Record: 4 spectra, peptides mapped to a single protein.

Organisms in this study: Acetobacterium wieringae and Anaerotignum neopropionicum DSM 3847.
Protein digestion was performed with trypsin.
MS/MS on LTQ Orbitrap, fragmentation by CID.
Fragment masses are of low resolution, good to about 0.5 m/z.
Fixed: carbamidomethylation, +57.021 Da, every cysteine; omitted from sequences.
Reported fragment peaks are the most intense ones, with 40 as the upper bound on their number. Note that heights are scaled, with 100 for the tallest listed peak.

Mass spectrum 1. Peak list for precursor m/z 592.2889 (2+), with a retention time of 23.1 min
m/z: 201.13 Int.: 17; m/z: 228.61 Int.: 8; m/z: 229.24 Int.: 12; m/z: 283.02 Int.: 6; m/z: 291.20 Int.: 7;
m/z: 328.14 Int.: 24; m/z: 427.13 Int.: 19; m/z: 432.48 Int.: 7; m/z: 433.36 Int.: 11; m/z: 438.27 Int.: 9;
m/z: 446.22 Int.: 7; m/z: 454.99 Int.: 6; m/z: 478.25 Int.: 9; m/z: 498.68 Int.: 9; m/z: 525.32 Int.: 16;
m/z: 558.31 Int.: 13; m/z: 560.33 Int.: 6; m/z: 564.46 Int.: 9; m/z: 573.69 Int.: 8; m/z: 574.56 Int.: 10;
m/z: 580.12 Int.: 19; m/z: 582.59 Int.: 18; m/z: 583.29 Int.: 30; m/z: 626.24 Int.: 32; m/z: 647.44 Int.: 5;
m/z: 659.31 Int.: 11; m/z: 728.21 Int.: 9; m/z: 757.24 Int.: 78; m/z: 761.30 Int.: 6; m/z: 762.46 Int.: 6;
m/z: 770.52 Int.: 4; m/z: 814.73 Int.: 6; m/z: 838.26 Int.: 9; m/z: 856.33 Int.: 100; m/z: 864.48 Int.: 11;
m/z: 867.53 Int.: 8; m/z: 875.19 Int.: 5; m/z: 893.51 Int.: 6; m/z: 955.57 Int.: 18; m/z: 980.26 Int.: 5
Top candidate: DLVVMTSM(+15.99)SGK [secure, 99%]
Fragment assignments: 856.33 -> y8, 757.24 -> y7, 626.24 -> y6, 583.29 -> prec-H2O^2, 328.14 -> b3, 427.13 -> b4, 955.57 -> y9, 201.13 -> a2, 525.32 -> y5, 558.31 -> b5, 229.24 -> b2, 659.31 -> b6, 728.21 -> b7-H2O, 478.25 -> y9^2, 838.26 -> y8-H2O, 438.27 -> y4, 291.20 -> y3, 893.51 -> b8, 875.19 -> b8-H2O, 980.26 -> b9

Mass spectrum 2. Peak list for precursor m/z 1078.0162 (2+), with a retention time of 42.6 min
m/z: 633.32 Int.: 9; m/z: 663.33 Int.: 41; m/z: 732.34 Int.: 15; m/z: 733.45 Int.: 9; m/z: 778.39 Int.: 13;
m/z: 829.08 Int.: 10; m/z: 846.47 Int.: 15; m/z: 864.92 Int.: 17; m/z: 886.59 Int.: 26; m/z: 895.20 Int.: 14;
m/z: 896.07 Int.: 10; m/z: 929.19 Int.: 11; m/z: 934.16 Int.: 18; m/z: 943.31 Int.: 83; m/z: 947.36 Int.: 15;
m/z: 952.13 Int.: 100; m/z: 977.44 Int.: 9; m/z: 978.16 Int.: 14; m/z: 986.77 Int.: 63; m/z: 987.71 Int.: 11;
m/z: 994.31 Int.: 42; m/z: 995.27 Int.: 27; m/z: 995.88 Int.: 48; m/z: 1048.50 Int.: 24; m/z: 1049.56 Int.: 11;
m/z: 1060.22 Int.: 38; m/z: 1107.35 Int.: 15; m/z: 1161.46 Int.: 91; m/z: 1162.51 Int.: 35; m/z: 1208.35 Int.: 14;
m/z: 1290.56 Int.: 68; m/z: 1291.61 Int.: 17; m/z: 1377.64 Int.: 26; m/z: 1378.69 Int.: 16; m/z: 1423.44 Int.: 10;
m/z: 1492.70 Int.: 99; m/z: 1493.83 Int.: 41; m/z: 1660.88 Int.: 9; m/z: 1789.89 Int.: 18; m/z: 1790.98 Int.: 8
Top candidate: RVFDDVNTTLESDPAELSF [secure, 99%]
Fragment assignments: 952.13 -> b17^2, 1492.70 -> b13, 1161.46 -> b10, 1290.56 -> b11, 994.31 -> y9, 1493.83 -> b13 isotope, 663.33 -> y6, 1162.51 -> b10 isotope, 995.27 -> y9 isotope, 1377.64 -> b12, 1048.50 -> b9, 1789.89 -> b16, 1291.61 -> b11 isotope, 1378.69 -> b12 isotope, 947.36 -> b8, 846.47 -> b7, 1107.35 -> y10, 732.34 -> b6, 1208.35 -> y11, 778.39 -> y7, 1049.56 -> b9 isotope, 1423.44 -> y13, 1660.88 -> b15, 633.32 -> b5, 733.45 -> b6 isotope, 1790.98 -> b16 isotope

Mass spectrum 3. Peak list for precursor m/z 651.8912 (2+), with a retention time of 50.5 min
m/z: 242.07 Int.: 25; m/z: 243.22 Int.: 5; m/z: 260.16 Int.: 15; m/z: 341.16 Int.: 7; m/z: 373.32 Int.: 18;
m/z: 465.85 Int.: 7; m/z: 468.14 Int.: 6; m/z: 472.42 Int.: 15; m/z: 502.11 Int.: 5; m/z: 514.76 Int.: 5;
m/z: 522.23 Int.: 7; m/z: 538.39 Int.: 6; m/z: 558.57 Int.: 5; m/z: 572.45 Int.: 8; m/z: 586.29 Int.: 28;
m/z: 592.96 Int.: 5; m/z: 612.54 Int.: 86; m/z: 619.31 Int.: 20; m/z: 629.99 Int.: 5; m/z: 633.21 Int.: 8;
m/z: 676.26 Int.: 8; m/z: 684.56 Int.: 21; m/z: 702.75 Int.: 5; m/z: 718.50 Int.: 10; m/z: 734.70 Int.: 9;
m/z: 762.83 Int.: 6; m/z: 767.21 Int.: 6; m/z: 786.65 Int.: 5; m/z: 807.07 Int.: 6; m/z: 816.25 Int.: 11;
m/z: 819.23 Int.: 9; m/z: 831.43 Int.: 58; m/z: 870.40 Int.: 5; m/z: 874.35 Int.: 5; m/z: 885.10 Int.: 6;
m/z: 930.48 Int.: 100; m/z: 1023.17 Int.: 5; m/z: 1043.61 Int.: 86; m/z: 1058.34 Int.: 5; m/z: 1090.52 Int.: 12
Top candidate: LVKDDLFVIQL [secure, 99%]
Fragment assignments: 930.48 -> b8, 1043.61 -> b9, 831.43 -> b7, 586.29 -> b10^2 or y10-H2O^2, 242.07 -> y2-H2O, 684.56 -> b6, 619.31 -> y5, 373.32 -> y3, 260.16 -> y2, 472.42 -> y4, 1090.52 -> y9, 341.16 -> b3

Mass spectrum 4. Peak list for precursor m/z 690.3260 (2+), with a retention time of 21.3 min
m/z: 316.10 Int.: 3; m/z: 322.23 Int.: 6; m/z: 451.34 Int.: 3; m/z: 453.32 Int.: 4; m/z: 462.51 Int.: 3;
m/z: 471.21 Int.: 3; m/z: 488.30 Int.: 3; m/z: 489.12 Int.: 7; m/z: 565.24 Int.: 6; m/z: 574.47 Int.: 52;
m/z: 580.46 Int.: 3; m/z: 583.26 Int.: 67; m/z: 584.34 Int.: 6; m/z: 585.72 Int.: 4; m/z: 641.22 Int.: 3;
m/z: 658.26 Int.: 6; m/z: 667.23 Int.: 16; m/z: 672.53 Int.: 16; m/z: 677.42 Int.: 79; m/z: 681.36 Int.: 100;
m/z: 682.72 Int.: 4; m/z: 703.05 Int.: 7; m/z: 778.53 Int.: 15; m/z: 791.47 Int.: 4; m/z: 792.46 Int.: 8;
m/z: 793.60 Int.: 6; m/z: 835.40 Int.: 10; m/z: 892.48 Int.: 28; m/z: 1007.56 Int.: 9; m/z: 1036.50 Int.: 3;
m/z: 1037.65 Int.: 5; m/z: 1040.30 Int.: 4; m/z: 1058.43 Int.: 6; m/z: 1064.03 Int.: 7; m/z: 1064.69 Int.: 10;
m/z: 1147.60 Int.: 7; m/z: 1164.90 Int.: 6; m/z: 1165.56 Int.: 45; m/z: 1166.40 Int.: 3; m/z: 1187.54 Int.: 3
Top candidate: TITGDGGTPEEFR [secure, 99%]
Fragment assignments: 681.36 -> prec-H2O^2, 677.42 -> y5, 583.26 -> y11^2, 1165.56 -> y11, 892.48 -> y8, 778.53 -> y6, 835.40 -> y7, 1064.69 -> y10, 1007.56 -> y9, 1147.60 -> y11-H2O, 322.23 -> y2, 1058.43 -> b11, 316.10 -> b3, 488.30 -> b5, 580.46 -> y4, 1187.54 -> b12-H2O, 1166.40 -> y11 isotope, 451.34 -> y3

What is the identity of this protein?
Copper amine oxidase-like N-terminal domain-containing protein (CLNEO_01590, A0A136WHZ4, Anaerotignum neopropionicum).

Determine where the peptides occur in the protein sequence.
TITGDGGTPEEFR (152-164), LVKDDLFVIQL (165-175), RVFDDVNTTLESDPAELSF (451-469), DLVVMTSMSGK (615-625).

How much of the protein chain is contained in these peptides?
54 of 802 residues; coverage 7%.